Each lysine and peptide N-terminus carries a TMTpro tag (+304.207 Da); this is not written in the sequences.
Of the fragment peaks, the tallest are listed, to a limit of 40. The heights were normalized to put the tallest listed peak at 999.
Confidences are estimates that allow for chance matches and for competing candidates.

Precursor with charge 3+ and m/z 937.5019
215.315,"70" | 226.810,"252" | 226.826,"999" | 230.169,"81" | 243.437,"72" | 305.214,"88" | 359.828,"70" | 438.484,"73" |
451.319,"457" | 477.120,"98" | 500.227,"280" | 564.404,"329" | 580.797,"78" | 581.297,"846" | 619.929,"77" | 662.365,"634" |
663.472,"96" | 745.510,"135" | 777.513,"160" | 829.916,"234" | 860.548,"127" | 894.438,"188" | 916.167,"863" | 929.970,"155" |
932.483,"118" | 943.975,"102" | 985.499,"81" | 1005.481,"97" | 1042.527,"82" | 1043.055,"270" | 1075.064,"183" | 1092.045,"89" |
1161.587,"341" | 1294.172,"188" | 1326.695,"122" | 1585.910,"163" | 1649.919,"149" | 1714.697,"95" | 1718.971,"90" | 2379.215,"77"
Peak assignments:
| m/z | ion |
|---|---|
| 916.167 | precursor-CH4SO^3 |
| 581.297 | b7^2 |
| 662.365 | b3 |
| 451.319 | y1 |
| 1161.587 | b7 |
| 564.404 | y2 |
| 500.227 | int DMRP |
| 829.916 | b12^2 |
| 894.438 | b13^2 |
| 1075.064 | y16^2 |
| 1585.910 | y12-CH4SO |
| 777.513 | y4 |
| 1649.919 | y12 |
| 860.548 | y5-CH4SO |
| 932.483 | b5-NH3 |
| 943.975 | b14^2 |
| 663.472 | y3 |
| 305.214 | intact tag |
Call: EIDMRPDPITADEVM(+15.99)NVIK
Chance of being right: 99%
Elemental formula: C109[13C]14H206N26[15N]4O39S2 | Mass error: -0.4 ppm | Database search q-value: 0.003 | Observed mass: 2809.484 Da | Order taken from the database: E1-D3, M4-D7, P8-D12

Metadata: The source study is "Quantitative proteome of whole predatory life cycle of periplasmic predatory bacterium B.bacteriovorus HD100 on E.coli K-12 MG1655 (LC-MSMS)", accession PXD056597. Species of origin: Bdellovibrio bacteriovorus HD100. Conditions of this sample: strain: HD100 and K-12 MG1655; material: cell pellet; genotype: wild type; medium: Ca/HEPES buffer. Digestion of the proteins employed trypsin. Acquisition instrument: Orbitrap Fusion Lumos.